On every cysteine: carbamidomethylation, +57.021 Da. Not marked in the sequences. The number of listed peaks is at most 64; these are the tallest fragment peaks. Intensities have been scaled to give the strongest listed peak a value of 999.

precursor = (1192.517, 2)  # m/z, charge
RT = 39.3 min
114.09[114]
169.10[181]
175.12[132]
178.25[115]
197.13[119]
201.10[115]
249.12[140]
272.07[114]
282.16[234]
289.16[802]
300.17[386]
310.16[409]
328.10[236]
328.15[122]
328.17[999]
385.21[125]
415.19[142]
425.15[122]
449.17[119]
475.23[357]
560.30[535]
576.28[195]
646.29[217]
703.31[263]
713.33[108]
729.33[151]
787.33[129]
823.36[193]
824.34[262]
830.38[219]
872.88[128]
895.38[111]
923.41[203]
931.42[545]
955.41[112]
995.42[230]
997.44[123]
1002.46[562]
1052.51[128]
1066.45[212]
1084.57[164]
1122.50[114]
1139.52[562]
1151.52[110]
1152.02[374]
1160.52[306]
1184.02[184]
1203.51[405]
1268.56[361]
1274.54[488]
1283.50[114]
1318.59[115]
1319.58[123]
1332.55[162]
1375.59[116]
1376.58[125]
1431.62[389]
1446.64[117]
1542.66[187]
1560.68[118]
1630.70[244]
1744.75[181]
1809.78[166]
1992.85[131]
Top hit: [+42.0106]-VWFTGQQYEHATTM[+15.9949]NQDNR (85%)
Chemical formula: C102H146N30O35S | Monoisotopic mass: 2383.0288 Da | Matched intensity: 57% | Bond coverage: 10 of 18 | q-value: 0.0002 | Measured neutral mass: 2383.019 Da | Order not shown by the fragments: V1-W2, G5-Y8, T12-M14, N15-D17
Fragment assignments: 175.12 y1, 289.16 y2, 646.29 y5, 995.42 y8, 1066.45 y9, 1203.51 y10, 1332.55 y11, 955.41 y16++, 328.17 b2, 475.23 b3, 576.28 b4, 1318.59 b10, 729.33 y6-CH4SO, 830.38 y7-CH4SO, 931.42 y8-CH4SO, 1002.46 y9-CH4SO, 1139.52 y10-CH4SO, 1268.56 y11-CH4SO, 1431.62 y12-CH4SO, 1744.75 y15-CH4SO, 923.41 y16-CH4SO++, 310.16 b2-H2O, 114.09 a1, 300.17 a2, 1160.52 parent-CH4SO++, 415.19 internal TGQQ, 1319.58 b10 isotope

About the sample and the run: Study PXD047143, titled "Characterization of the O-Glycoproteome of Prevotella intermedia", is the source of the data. The material is from Prevotella intermedia ATCC 25611 = DSM 20706. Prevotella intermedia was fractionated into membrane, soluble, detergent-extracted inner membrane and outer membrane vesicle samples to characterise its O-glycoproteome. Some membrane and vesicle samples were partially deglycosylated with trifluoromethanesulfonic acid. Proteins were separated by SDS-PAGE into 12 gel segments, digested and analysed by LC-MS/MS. Proteolysis: trypsin. Which instrument? Orbitrap Fusion Lumos.